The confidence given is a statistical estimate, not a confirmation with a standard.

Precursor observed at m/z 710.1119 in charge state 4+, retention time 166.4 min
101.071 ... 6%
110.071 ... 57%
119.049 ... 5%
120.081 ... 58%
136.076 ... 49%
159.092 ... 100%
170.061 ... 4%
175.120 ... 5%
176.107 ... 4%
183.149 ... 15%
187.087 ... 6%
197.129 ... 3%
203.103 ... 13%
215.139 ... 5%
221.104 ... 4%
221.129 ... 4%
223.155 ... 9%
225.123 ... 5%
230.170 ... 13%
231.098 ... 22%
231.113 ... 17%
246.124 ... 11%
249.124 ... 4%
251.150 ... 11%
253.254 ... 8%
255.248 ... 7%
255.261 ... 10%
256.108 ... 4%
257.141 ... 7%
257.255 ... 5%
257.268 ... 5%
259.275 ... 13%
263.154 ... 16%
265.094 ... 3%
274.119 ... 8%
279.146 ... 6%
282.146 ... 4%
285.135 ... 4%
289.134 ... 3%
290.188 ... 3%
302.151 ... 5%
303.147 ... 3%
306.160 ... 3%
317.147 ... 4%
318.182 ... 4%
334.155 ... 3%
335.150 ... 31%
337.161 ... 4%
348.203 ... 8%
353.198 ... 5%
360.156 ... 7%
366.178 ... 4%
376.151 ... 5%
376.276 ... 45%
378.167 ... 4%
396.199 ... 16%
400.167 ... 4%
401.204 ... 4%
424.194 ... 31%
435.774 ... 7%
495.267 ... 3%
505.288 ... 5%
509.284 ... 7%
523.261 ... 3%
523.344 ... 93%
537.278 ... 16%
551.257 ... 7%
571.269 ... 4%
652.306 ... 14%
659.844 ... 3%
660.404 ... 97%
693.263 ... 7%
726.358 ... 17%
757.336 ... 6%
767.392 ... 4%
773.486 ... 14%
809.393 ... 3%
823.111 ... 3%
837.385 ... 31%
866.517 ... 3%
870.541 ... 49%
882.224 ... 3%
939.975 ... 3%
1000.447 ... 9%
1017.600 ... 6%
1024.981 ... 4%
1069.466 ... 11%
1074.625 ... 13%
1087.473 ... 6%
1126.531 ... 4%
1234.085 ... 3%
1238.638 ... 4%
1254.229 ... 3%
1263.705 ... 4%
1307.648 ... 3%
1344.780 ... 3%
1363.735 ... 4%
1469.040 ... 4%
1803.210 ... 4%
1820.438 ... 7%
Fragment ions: 101.071: imm(Q) | 110.071: imm(H) | 120.081: imm(F) | 136.076: imm(Y) | 159.092: imm(W) | 203.103: int. TE-28 | 221.129: int. FT-28 | 223.155: int. HI-28 | 230.170: cleaved tag | 231.098: int. TE | 231.113: int. FT-18 | 246.124: int. SW-28 | 249.124: int. FT | 251.150: int. HI | 256.108: int. SW-18 | 257.141: int. HF-28 | 274.119: int. SW | 285.135: int. HF | 302.151: int. GFP | 306.160: int. WF-28 | 318.182: int. IGF | 334.155: int. WF | 337.161: int. AQH | 348.203: int. PIH | 360.156: int. FTE-18 | 366.178: int. HID | 376.276: y1 | 378.167: int. FTE | 396.199: a4 | 401.204: int. TEIG | 424.194: b4 | 435.774: y5^2+ | 509.284: a5 | 523.344: y2 | 537.278: b5 | 652.306: b6 | 660.404: y3 | 773.486: y4 | 809.393: a8 | 837.385: b8 | 870.541: y5 | 1000.447: b9 | 1017.600: y6 | 1069.466: b10-18 | 1074.625: y7 | 1087.473: b10
Best hit: SAQHIDGQYSWFTEIGFPIHFK[TMT6plex] (confidence 99%)
Formula: C132[13C]4H190N31[15N]O35 | Theoretical neutral mass: 2836.4176 Da | Explained intensity: 75% | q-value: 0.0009 | Protein: Vitellogenin (MGAL_10B083961, A0A8B6F3S5) | Residues: 903-924 | Organism: Mytilus galloprovincialis | Stretches of unproven order: S1-H4, G7-Q8, W11-I15

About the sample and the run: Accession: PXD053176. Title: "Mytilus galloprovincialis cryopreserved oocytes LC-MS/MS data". The analysed material came from Mytilus galloprovincialis. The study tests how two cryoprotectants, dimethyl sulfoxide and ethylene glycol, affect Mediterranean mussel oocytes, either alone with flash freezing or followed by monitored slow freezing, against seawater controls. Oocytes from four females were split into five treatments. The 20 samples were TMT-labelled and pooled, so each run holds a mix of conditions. Experimental condition: material: oocytes; multiplexed conditions: seawater control, DMSO 1.5 M, ethylene glycol 1.5 M, each cryoprotectant with flash freezing or monitored slow freezing; fraction: 6. Enzyme: trypsin. The measurements were made on LTQ Orbitrap Elite.